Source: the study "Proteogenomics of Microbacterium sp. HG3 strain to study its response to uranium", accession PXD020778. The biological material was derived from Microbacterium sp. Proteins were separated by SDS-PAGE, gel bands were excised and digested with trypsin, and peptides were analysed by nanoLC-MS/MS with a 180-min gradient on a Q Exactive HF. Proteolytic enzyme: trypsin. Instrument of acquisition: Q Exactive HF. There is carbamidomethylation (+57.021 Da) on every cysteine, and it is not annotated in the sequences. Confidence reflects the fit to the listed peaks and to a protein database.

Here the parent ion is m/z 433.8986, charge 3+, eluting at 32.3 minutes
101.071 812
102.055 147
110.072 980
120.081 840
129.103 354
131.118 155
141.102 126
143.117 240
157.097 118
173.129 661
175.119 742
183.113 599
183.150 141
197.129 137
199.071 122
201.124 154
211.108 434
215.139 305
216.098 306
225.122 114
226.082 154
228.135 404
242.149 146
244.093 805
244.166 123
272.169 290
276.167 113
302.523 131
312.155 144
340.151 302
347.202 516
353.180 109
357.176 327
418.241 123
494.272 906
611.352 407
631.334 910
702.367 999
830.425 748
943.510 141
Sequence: LNELQAHFATR
How sure: 99%
Lower-ranked matches: nothing close
Chemical formula: C57H90N18O17; Calculated mass: 1298.6731 Da; Precursor mass error: +0.6 ppm
Annotation:
101.07	immonium Q
102.06	immonium E
110.07	immonium H
120.08	immonium F
175.12	y1
211.11	b2-NH3
216.10	internal NE-CO
226.08	internal NE-H2O
228.14	b2
242.15	internal LQ
244.09	internal NE
276.17	y2
340.15	b3-NH3
347.20	y3
357.18	b3
494.27	y4
631.33	y5
702.37	y6
830.43	y7
943.51	y8